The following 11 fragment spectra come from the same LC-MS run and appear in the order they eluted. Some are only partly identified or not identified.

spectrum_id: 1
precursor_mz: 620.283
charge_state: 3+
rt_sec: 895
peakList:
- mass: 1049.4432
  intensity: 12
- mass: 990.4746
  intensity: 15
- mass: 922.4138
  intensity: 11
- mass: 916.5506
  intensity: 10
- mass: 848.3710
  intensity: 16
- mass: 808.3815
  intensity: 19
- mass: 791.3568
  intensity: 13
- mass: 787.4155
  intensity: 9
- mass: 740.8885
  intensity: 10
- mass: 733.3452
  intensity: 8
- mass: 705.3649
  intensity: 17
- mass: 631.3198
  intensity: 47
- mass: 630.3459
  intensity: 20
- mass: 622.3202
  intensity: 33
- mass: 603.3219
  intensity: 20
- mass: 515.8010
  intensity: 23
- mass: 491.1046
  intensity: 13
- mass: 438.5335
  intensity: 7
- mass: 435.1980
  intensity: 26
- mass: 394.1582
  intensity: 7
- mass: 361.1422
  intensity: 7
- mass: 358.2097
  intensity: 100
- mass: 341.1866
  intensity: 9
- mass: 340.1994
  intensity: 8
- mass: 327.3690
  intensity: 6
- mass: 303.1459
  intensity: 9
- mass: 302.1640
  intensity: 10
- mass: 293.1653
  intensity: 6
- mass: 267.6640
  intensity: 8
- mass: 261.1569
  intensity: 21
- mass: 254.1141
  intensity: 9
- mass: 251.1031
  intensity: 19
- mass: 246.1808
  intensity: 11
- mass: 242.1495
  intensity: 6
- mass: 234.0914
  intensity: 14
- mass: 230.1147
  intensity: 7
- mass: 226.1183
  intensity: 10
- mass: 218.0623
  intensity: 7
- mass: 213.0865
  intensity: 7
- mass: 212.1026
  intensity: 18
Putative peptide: DYRPVC(cam)GSNGETYPNK as its M+2 isotope
Confidence in the match: 99%
Matched intensity: 63%
Annotation:
- 212.1026: internal-PN
- 251.1031: a2
- 261.1569: y2
- 303.1459: y5-NH3 2+
- 340.1994: y3-H2O
- 341.1866: y3-NH3
- 358.2097: y3
- 394.1582: internal-ETY
- 435.1980: b3
- 603.3219: a5
- 622.3202: y5
- 631.3198: b5
- 733.3452: y6-H2O
- 791.3568: b6
- 808.3815: y7
- 848.3710: b7
- 922.4138: y8
- 1049.4432: b9

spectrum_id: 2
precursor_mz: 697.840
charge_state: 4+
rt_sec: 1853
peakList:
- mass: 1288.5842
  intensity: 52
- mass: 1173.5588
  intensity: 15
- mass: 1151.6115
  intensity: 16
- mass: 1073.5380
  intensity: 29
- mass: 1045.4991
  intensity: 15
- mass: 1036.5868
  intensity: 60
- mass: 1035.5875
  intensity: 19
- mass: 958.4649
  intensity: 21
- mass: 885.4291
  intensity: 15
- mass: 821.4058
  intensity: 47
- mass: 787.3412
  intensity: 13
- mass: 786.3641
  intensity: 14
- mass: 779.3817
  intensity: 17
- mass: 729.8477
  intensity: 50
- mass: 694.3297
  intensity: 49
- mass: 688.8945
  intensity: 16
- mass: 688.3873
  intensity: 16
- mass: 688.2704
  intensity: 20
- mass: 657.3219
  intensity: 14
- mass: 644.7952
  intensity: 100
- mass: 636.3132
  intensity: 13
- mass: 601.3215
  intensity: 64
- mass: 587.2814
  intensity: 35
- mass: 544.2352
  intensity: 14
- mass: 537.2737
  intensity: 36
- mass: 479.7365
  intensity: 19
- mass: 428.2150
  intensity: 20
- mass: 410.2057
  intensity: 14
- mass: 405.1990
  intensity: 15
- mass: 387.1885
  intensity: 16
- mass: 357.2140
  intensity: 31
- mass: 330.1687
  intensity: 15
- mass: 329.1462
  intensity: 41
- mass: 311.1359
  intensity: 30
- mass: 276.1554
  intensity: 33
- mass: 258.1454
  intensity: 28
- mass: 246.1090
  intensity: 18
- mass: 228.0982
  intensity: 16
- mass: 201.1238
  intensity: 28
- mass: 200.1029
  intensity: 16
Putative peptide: SGTTVELKDN(deam)GQVAVN(deam)GASHGYPVEEK
Confidence in the match: 70%
Annotation:
- 201.1238: internal-TV
- 228.0982: b3-H2O
- 246.1090: b3
- 258.1454: y2-H2O
- 276.1554: y2
- 329.1462: b4-H2O
- 330.1687: internal-TVE
- 357.2140: internal-LKD
- 387.1885: y3-H2O
- 405.1990: y3
- 428.2150: b5-H2O
- 479.7365: y8 2+
- 587.2814: y11 2+
- 601.3215: y5
- 644.7952: y12 2+
- 657.3219: b13-NH3 2+
- 694.3297: y13 2+
- 729.8477: y14 2+
- 779.3817: y15 2+
- 821.4058: y7
- 958.4649: y8
- 1045.4991: y9
- 1173.5588: y11
- 1288.5842: y12

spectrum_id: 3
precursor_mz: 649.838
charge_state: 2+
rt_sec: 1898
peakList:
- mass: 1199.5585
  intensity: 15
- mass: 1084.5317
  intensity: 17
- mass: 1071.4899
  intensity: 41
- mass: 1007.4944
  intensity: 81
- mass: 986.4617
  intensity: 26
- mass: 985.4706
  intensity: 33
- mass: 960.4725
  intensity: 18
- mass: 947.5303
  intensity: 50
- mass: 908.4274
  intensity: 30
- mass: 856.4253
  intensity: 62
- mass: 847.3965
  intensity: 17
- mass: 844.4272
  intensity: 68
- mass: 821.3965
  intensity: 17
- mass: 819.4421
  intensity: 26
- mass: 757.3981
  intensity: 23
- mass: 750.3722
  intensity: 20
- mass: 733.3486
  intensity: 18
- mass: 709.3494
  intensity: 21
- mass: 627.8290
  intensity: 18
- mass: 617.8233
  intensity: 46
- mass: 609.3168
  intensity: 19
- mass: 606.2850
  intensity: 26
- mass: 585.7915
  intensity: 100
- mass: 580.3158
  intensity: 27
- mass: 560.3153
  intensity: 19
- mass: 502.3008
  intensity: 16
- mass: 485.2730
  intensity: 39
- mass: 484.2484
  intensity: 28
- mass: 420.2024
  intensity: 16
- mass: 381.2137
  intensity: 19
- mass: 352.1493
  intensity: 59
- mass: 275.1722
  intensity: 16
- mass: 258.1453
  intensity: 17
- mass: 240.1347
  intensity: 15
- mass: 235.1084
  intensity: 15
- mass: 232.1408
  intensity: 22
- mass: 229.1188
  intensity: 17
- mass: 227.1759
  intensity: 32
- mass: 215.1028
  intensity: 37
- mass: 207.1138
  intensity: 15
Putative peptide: LIYSNM(ox)NTLGR as its M+1 isotope
Confidence in the match: 85%
Matched intensity: 28%
Annotation:
- 227.1759: b2
- 232.1408: y2
- 560.3153: y5
- 757.3981: y7-CH4SO
- 821.3965: y7
- 844.4272: y8-CH4SO
- 908.4274: y8
- 1007.4944: y9-CH4SO
- 1071.4899: y9

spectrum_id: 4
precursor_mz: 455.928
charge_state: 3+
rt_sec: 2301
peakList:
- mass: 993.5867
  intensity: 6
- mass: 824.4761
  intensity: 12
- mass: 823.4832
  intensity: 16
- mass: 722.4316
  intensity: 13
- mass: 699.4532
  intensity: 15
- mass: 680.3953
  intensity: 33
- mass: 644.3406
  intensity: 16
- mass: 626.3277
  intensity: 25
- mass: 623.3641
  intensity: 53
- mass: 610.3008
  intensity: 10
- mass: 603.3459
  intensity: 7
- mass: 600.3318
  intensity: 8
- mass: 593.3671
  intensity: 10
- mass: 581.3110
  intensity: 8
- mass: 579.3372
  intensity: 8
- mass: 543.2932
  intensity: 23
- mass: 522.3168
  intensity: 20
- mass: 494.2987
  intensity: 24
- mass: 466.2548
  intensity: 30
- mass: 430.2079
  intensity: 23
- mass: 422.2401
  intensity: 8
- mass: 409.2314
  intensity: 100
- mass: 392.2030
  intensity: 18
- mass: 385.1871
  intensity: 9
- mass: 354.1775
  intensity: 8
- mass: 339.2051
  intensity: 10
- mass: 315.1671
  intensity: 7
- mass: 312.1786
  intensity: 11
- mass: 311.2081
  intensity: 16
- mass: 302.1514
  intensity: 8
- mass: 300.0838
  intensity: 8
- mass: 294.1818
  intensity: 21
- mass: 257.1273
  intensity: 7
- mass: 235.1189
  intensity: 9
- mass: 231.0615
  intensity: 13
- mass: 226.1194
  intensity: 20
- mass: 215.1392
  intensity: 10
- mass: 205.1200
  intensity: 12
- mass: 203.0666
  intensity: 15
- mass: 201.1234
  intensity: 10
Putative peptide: (cam)-FPAGITVTLPHR
Confidence in the match: 75%
Annotation:
- 201.1234: internal-TV
- 205.1200: y3 2+
- 215.1392: internal-IT
- 226.1194: internal-PAG
- 235.1189: internal-PH
- 302.1514: b2
- 312.1786: y2
- 339.2051: internal-PAGI
- 392.2030: y3-NH3
- 409.2314: y3
- 430.2079: b4
- 522.3168: y4
- 543.2932: b5
- 623.3641: y5
- 626.3277: b6-H2O
- 644.3406: b6
- 722.4316: y6
- 823.4832: y7
- 993.5867: y9

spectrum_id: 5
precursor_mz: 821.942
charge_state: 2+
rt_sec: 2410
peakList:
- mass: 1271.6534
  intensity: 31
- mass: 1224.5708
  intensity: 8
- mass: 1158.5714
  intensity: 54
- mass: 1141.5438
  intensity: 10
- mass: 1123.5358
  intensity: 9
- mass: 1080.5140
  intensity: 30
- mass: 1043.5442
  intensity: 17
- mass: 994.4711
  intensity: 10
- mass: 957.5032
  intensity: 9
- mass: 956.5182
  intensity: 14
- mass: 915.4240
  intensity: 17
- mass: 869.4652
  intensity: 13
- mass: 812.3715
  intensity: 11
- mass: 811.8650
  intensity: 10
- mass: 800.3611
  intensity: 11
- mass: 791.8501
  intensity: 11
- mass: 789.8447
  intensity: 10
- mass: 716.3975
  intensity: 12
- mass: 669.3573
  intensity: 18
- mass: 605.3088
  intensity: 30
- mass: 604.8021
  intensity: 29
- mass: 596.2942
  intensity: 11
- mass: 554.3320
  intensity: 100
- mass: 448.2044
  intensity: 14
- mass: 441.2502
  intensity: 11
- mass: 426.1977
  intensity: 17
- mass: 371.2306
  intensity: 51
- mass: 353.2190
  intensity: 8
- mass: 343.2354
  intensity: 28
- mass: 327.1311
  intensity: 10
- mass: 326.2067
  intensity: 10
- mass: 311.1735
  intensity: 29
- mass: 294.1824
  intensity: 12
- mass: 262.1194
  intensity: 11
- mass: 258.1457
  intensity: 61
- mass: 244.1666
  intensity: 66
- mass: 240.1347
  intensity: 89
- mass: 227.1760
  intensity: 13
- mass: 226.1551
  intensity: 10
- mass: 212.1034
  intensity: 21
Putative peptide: GSLLIDSSTVDPNVPK as its M+1 isotope
Confidence in the match: 99%
Matched intensity: 69%
Annotation:
- 212.1034: internal-PN
- 226.1551: y2-H2O
- 227.1760: internal-LL
- 240.1347: b3-H2O
- 244.1666: y2
- 258.1457: b3
- 311.1735: internal-PNV
- 326.2067: y3-NH3
- 327.1311: internal-DPN
- 343.2354: y3
- 353.2190: b4-H2O
- 371.2306: b4
- 426.1977: internal-VDPN
- 554.3320: y5
- 669.3573: y6
- 1043.5442: y10
- 1141.5438: y11-NH3
- 1158.5714: y11
- 1271.6534: y12

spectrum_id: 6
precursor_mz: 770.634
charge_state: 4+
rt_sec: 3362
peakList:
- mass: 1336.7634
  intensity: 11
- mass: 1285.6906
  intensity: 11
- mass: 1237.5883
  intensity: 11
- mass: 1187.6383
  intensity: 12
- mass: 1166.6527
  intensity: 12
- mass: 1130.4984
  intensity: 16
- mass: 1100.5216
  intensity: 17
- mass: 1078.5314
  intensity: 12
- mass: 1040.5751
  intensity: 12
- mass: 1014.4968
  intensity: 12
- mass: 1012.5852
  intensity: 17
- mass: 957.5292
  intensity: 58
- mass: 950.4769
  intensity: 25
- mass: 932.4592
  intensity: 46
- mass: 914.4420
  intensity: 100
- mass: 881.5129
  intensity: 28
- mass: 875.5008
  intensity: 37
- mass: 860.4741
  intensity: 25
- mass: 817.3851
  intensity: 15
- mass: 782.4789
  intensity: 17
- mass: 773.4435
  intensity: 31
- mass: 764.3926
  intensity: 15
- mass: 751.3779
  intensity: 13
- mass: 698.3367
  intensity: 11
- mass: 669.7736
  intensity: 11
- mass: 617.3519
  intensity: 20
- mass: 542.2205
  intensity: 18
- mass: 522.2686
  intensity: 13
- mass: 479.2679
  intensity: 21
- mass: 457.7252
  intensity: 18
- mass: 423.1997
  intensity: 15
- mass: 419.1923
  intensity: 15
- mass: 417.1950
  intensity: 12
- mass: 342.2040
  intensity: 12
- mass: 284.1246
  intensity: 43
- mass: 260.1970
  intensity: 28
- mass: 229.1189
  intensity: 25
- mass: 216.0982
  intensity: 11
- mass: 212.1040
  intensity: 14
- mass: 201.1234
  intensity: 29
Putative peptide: IDIPNSNEC(cam)VDIN(deam)GHLVTQPSGVELDLK as its M+2 isotope
Confidence in the match: 60%
Not ruled out: IDIPNSN(deam)EC(cam)VDINGHLVTQPSGVELDLK as its M+2 isotope, probability 15%; IDIPN(deam)SNEC(cam)VDINGHLVTQPSGVELDLK as its M+2 isotope, probability 15%
Annotation, assuming the first:
- 201.1234: a2
- 229.1189: b2
- 260.1970: y2
- 342.2040: b3
- 423.1997: internal-IN(deam)GH
- 479.2679: y9 2+
- 542.2205: internal-PNSNE
- 617.3519: y5
- 773.4435: y7
- 860.4741: y8
- 950.4769: y26 3+
- 957.5292: y9
- 1100.5216: b20-H2O 2+

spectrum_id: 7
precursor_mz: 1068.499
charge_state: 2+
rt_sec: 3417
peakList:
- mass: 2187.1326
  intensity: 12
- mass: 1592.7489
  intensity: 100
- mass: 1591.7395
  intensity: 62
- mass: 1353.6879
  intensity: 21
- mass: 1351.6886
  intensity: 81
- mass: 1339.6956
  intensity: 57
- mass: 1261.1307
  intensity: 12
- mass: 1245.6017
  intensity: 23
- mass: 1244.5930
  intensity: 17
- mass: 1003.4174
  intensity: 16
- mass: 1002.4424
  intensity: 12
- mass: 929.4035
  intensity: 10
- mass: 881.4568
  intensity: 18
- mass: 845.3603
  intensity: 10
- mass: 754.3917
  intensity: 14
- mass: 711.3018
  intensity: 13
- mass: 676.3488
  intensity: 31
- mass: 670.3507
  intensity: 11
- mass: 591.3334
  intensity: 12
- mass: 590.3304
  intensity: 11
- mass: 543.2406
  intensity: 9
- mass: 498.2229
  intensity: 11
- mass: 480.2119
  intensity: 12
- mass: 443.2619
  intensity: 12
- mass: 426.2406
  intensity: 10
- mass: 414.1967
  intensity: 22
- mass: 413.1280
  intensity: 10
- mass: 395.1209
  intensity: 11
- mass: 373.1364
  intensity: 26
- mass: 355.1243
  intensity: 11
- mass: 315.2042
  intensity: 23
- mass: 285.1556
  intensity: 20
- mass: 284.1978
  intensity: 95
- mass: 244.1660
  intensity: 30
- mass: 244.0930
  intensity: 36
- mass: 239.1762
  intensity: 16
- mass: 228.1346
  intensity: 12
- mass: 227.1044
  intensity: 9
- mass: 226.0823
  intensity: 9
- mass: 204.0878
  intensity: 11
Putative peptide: GLNEEPSYSFEQYFQAPK as its M+2 isotope
Confidence in the match: 99%
Matched intensity: 44%
Annotation:
- 244.1660: y2
- 285.1556: b3
- 315.2042: y3
- 355.1243: internal-NEE-H2O
- 373.1364: internal-NEE
- 414.1967: b4
- 443.2619: y4
- 543.2406: b5
- 590.3304: y5
- 591.3334: y5 isotope
- 711.3018: internal-PSYSFE
- 881.4568: y7
- 1244.5930: y10
- 1245.6017: y10 isotope
- 1591.7395: y13
- 1592.7489: y13 isotope

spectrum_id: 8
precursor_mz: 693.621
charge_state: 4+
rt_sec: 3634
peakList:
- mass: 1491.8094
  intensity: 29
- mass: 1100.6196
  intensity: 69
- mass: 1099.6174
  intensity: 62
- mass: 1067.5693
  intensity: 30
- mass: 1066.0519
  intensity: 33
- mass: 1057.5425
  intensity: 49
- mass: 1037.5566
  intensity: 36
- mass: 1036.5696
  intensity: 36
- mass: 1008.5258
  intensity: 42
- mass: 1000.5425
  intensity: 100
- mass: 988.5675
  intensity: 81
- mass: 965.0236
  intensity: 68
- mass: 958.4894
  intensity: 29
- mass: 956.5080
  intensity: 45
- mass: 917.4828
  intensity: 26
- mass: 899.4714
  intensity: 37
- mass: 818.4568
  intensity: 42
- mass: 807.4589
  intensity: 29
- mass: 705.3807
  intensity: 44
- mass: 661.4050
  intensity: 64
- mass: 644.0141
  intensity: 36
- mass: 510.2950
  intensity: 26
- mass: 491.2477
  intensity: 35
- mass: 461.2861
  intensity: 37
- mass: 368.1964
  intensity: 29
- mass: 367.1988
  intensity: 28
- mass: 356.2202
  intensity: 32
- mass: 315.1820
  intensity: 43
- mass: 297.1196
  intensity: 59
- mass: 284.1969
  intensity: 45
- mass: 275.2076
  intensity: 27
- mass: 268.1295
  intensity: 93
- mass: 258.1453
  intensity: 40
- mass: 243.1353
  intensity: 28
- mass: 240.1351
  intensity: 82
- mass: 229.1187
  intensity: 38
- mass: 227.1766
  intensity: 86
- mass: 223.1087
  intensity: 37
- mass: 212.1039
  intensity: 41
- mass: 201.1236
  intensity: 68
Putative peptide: LIEANVDSPNVQYYKDFISIWKK as its M+1 isotope
Confidence in the match: 90%
Matched intensity: 28%
Annotation:
- 227.1766: b2
- 275.2076: y2
- 356.2202: b3
- 461.2861: y3
- 661.4050: y5
- 956.5080: y15-NH3 2+
- 965.0236: y15 2+
- 1008.5258: y16 2+
- 1036.5696: y8
- 1057.5425: y17-NH3 2+
- 1066.0519: y17 2+

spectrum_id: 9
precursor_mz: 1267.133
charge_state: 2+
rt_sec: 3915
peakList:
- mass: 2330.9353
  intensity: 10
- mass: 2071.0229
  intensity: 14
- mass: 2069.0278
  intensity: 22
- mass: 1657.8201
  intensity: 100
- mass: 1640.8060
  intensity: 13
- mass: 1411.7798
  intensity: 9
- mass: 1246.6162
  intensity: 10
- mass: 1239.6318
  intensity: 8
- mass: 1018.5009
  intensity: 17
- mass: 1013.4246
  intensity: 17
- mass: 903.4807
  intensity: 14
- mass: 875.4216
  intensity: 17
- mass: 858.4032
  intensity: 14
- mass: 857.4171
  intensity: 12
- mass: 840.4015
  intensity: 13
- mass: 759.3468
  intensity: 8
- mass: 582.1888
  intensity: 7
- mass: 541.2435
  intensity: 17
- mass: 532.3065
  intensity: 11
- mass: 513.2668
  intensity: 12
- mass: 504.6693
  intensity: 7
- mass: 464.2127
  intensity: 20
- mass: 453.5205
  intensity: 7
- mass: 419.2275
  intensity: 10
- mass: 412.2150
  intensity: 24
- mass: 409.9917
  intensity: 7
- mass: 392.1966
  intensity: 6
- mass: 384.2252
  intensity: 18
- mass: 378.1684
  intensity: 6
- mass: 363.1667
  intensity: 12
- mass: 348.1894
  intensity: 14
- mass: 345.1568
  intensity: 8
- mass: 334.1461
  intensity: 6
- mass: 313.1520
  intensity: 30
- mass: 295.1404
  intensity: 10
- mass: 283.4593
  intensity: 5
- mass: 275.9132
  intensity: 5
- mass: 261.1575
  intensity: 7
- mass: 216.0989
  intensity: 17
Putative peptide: NTFTPTNVPWQEVDEEILASNK as its M+1 isotope
Confidence in the match: 90%
Matched intensity: 66%
Annotation:
- 216.0989: b2
- 261.1575: y2
- 295.1404: internal-PTN-H2O
- 313.1520: internal-PTN
- 345.1568: b3-H2O
- 348.1894: y3
- 363.1667: b3
- 419.2275: y4
- 464.2127: b4
- 532.3065: y5
- 541.2435: internal-PWQE
- 857.4171: b8-H2O
- 858.4032: b8-NH3
- 875.4216: b8
- 903.4807: y8
- 1018.5009: y9
- 1246.6162: y11
- 1640.8060: y14-NH3
- 1657.8201: y14
- 2069.0278: y18

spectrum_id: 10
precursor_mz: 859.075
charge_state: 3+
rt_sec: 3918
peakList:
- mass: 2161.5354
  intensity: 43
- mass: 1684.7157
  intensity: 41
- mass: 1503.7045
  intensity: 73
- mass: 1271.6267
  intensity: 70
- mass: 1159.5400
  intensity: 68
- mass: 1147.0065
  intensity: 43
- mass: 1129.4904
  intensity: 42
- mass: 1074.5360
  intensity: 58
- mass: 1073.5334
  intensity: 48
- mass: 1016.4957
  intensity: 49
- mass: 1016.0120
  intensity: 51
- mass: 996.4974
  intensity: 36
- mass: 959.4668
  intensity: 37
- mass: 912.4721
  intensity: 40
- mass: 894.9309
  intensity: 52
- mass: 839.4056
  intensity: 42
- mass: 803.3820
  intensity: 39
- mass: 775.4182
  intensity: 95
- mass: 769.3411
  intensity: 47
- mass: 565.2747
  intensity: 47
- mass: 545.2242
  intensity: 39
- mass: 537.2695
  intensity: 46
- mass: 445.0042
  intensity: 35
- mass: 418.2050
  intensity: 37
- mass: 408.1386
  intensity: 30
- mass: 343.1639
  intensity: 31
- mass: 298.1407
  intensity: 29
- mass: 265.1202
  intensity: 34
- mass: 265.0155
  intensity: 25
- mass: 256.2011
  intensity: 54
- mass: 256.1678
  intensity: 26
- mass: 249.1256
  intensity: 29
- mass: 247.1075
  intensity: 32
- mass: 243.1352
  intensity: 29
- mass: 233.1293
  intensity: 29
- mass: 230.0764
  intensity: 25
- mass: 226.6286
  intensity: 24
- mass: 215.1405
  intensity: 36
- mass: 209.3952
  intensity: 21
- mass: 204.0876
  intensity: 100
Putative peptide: N(deam)SDNIIEIATSASVSC(cam)HPIFGADR
Confidence in the match: 50%
Not ruled out: NSDN(deam)IIEIATSASVSC(cam)HPIFGADR, probability 35%
The doubt is over which residue is modified.
Annotation, assuming the first:
- 343.1639: internal-DNI
- 418.2050: y4
- 545.2242: b5
- 565.2747: y5
- 769.3411: b7-H2O
- 775.4182: y7
- 894.9309: y17 2+
- 912.4721: y8
- 959.4668: y18 2+
- 1016.0120: y19 2+
- 1159.5400: b11
- 1503.7045: b15

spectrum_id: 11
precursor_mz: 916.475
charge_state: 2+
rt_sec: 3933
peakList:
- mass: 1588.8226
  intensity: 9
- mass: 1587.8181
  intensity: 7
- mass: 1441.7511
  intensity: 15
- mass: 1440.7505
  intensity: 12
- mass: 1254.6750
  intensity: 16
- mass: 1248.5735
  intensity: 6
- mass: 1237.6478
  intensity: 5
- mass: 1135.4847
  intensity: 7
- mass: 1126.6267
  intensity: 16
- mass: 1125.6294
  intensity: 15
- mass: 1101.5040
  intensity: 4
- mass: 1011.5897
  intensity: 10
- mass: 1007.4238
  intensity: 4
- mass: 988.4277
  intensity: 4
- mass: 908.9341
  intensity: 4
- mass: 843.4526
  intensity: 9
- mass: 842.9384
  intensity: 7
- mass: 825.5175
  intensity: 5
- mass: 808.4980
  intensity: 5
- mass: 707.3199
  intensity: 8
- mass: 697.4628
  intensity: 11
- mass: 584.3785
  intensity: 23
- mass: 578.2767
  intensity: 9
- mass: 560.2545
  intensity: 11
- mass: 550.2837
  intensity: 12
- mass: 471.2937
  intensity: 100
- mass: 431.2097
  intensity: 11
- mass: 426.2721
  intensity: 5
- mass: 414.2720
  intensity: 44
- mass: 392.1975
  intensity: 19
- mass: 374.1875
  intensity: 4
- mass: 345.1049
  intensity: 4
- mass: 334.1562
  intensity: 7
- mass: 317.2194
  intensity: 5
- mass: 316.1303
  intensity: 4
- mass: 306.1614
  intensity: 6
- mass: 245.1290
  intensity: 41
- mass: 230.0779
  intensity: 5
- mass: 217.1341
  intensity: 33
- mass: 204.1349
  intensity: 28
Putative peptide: no peptide assigned

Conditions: Taxonomy: Galleria mellonella. Recorded for this sample: material: saliva; time: larva; medium: beeswax. Protease: trypsin. Measured on Q Exactive HF.